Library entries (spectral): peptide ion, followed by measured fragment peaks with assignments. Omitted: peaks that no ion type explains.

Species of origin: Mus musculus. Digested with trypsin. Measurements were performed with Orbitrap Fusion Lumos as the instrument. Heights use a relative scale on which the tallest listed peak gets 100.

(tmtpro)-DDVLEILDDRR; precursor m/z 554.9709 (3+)
112.087 (5%) <R-NH3 immonium>
158.092 (5%) <y1-NH3+>
166.113 (74%) <y2++>
175.119 (75%) <y1+>
215.139 (7%) <int. LE-CO>
223.627 (37%) <y3++>
243.133 (10%) <int. LE>
272.135 (5%) <y4-H2O++>
305.214 (24%) <cleaved tag>
313.209 (10%) <y2-H2O+>
314.193 (16%) <y2-NH3+>
331.220 (44%) <y2+>
342.202 (6%) <int. VLE>
420.241 (14%) <b1+>
428.236 (7%) <y3-H2O+>
429.220 (15%) <y3-NH3+>
446.246 (14%) <y3+>
500.242 (9%) <int. LDDR>
535.268 (100%) <b2+>
543.263 (6%) <y4-H2O+>
544.246 (16%) <y4-NH3+>
561.273 (7%) <y4+>
606.341 (9%) <a3+>
613.329 (5%) <y10-H2O++>
634.336 (91%) <b3+>
656.347 (7%) <y5-H2O+>
657.331 (27%) <y5-NH3+>
674.357 (15%) <y5+>
719.424 (5%) <a4+>
747.419 (42%) <b4+>
769.430 (5%) <y6-H2O+>
770.414 (19%) <y6-NH3+>
787.441 (27%) <y6+>
848.467 (6%) <a5+>
876.461 (51%) <b5+>
898.472 (6%) <y7-H2O+>
899.457 (21%) <y7-NH3+>
916.483 (10%) <y7+>
989.545 (7%) <b6+>
1012.540 (15%) <y8-NH3+>
1029.567 (13%) <y8+>
1128.636 (40%) <y9+>
1243.662 (38%) <y10+>
1332.676 (9%) <b9+>
1662.897 (68%) <p+>
Confidence in the match: very high, 99%

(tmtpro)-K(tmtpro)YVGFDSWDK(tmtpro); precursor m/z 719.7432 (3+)
120.080 (20%) <F immonium>
136.075 (21%) <Y immonium>
159.091 (14%) <W immonium>
305.214 (62%) <cleaved tag>
450.794 (13%) <b2++>
451.320 (100%) <y1+>
500.328 (6%) <b3++>
566.346 (12%) <y2+>
659.886 (9%) <b6++>
737.517 (5%) <b1+>
752.425 (7%) <y3+>
839.457 (13%) <y4+>
954.483 (6%) <y5+>
1158.574 (10%) <y7+>
1257.639 (5%) <y8+>
1420.703 (5%) <y9+>
Confidence in the match: very high, 99%

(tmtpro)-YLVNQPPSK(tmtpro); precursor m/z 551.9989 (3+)
136.075 (7%) <Y immonium>
157.097 (3%) <int. PS-CO>
185.092 (3%) <int. PS>
195.112 (2%) <int. PP>
214.118 (5%) <int. VN>
243.108 (5%) <int. NQ>
305.214 (24%) <cleaved tag>
440.282 (15%) <a1+>
451.319 (57%) <y1+>
468.277 (73%) <b1+>
520.340 (3%) <y2-H2O+>
538.351 (39%) <y2+>
581.361 (100%) <b2+>
617.393 (3%) <y3-H2O+>
635.404 (98%) <y3+>
652.434 (9%) <a3+>
680.429 (53%) <b3+>
732.456 (71%) <y4+>
766.476 (3%) <a4+>
794.472 (25%) <b4+>
843.489 (3%) <y5-NH3+>
894.533 (4%) <a5+>
905.502 (5%) <b5-NH3+>
922.528 (10%) <b5+>
Confidence in the match: very high, 99%

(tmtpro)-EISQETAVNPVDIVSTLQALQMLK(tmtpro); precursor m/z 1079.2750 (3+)
305.214 (22%) <cleaved tag>
312.155 (47%) <int. PVD>
313.187 (8%) <int. LQA>
328.186 (5%) <int. VDI>
406.261 (11%) <a1+>
425.239 (9%) <int. PVDI>
426.197 (30%) <int. NPVD>
434.256 (10%) <b1+>
451.319 (100%) <y1+>
547.339 (12%) <b2+>
564.403 (45%) <y2+>
634.373 (15%) <b3+>
695.443 (27%) <y3+>
762.431 (19%) <b4+>
806.472 (21%) <y4-NH3+>
823.501 (22%) <y4+>
891.474 (27%) <b5+>
936.586 (25%) <y5+>
974.509 (9%) <b6-H2O+>
992.519 (28%) <b6+>
1007.623 (13%) <y6+>
1035.566 (5%) <a7+>
1045.544 (10%) <b7-H2O+>
1063.558 (40%) <b7+>
1135.679 (12%) <y7+>
1162.625 (95%) <b8+>
1276.668 (83%) <b9+>
1799.978 (6%) <b14+>
Confidence in the match: very high, 99%